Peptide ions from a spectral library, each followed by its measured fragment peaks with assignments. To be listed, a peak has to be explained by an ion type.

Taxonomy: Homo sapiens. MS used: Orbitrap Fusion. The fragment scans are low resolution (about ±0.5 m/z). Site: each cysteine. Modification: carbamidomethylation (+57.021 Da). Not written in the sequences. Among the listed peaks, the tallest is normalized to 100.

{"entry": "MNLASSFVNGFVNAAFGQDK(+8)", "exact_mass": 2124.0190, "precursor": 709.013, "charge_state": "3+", "moz": [858.4, 602.3, 246.1, 455.2, 673.3, 957.5, 744.4, 359.1, 859.4, 958.4, 270.1, 603.3, 833.4, 1021.4, 586.3, 674.3, 456.2, 1275.5, 745.4], "RelativeIntensity": [100, 81, 76, 68, 59, 53, 39, 37, 35, 32, 31, 31, 28, 24, 22, 22, 21, 21, 19], "label": ["y8", "y5", "b2", "y4", "y6", "y9", "y7", "b3", "y8 isotope", "y9 isotope", "y2", "y5 isotope", "b8-NH3", "b10", "b6-H2O", "y6 isotope", "y4 isotope", "y12", "y7 isotope"]}
How sure: very strong, 99%

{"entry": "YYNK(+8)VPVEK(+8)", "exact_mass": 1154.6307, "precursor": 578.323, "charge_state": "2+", "moz": [480.3, 299.1, 829.5, 266.2, 155.1, 481.3, 284.2, 676.3, 327.1, 715.4, 415.3, 658.3, 830.5, 677.3, 462.3, 992.5, 383.3], "RelativeIntensity": [100, 70, 26, 25, 23, 21, 21, 21, 17, 13, 12, 11, 9, 8, 7, 6, 6], "label": ["y4", "a2", "y7", "y2-H2O", "y1", "y4 isotope", "y2", "b5", "b2", "y6", "y7++", "b5-H2O", "y7 isotope", "b5 isotope", "y4-H2O", "y8", "y3"]}
How sure: very strong, 99%